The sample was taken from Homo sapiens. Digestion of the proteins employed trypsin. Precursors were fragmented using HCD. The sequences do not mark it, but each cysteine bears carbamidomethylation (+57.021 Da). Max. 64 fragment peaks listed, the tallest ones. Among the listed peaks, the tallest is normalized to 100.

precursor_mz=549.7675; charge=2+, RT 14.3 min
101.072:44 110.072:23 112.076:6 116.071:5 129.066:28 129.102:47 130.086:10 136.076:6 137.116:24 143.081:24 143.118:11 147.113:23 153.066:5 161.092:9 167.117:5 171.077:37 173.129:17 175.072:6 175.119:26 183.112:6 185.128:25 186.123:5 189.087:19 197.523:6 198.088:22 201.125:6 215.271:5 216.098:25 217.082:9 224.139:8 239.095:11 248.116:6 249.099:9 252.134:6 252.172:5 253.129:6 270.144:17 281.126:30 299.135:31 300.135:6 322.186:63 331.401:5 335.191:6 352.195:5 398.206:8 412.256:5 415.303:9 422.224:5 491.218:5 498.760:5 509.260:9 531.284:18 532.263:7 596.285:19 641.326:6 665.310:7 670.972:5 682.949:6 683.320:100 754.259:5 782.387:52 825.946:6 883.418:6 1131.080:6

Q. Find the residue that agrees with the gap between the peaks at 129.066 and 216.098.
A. The residue mass of serine (S) is 87.032, which matches the gap of 87.032.

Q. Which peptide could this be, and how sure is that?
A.
* GASTVSSSSSTK (0.99)

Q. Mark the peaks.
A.
101.072  a2
129.066  b2
129.102  y1-H2O
130.086  y1-NH3
147.113  y1
198.088  b3-H2O
216.098  b3
299.135  b4-H2O
335.191  y3
398.206  b5-H2O
422.224  y4
509.260  y5
596.285  y6
665.310  y7-H2O
683.320  y7
782.387  y8

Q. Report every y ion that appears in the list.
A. y1, y3, y4, y5, y6, y7 and y8.